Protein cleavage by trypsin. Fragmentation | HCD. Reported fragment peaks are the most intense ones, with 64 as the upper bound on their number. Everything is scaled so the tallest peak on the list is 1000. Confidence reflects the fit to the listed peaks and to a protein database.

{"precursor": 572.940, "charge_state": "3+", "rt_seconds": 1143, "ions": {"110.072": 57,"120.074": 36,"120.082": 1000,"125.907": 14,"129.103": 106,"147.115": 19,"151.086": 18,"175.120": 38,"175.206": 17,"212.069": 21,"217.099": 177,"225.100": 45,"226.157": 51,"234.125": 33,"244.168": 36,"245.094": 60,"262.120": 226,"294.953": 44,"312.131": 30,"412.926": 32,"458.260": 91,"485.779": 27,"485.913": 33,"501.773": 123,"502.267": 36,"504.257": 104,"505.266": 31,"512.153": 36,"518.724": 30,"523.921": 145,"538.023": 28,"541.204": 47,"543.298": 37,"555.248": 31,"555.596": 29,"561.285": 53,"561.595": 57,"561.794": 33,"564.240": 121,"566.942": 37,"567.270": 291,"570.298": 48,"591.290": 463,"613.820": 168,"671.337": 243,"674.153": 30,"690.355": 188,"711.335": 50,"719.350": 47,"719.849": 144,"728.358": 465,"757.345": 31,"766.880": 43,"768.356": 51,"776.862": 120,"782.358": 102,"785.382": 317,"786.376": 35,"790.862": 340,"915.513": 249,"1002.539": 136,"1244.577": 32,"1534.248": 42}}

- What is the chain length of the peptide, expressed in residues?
  It has 15 residues.

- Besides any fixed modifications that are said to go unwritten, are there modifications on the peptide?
  None.

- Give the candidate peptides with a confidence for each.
  FNNDSHSPKVSSQNR
Probability correct: 90%

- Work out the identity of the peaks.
  y1 = 175.12, y4 = 504.26, y5 = 591.29, y6 = 690.36, y8 = 915.51, y8^2 = 458.26, y9 = 1002.54, y9^2 = 501.77, y10^2 = 570.30, y11^2 = 613.82, y12^2 = 671.34, y13^2 = 728.36, y14^2 = 785.38, y14^3 = 523.92, b2 = 262.12, y10-NH3^2 = 561.79, y13-H2O^2 = 719.35, y13-NH3^2 = 719.85, y14-NH3^2 = 776.86, b2-NH3 = 245.09, a2 = 234.13, parent-H2O^3 = 566.94, parent-NH3^3 = 567.27, int(SH) = 225.10, int(PK) = 226.16, int(SHS) = 312.13, imm H = 110.07, imm F = 120.08